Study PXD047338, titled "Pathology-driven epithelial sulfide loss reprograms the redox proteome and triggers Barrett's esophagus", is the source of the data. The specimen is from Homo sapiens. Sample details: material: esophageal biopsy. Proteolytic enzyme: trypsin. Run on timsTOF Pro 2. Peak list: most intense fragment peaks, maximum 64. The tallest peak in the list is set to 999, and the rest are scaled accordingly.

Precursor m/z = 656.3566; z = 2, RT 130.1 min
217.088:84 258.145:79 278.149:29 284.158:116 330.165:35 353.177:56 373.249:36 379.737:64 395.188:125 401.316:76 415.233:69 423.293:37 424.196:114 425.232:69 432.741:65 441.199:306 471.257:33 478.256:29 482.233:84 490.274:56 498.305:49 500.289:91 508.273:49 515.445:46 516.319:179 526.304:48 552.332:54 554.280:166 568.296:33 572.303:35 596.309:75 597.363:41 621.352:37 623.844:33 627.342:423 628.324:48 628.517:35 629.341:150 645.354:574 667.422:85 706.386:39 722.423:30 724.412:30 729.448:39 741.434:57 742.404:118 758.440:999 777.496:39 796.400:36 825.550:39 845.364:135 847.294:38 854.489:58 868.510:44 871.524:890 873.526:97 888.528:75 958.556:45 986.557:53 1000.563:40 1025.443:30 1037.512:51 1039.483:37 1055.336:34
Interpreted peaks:
| m/z | ion |
|---|---|
| 258.15 | y2-NH3 |
| 284.16 | a3 |
| 330.17 | int(LSE) |
| 441.20 | b4 |
| 498.31 | y4-H2O |
| 516.32 | y4 |
| 554.28 | b5 |
| 627.34 | y5-H2O |
| 628.32 | y5-NH3 |
| 645.35 | y5 |
| 758.44 | y6 |
| 796.40 | b7 |
| 854.49 | y7-NH3 |
| 871.52 | y7 |
| 1000.56 | y8 |
Interpretation: (-18.01)-ELSELIEQLQK, probability 75%
Measured neutral mass: 1310.699 Da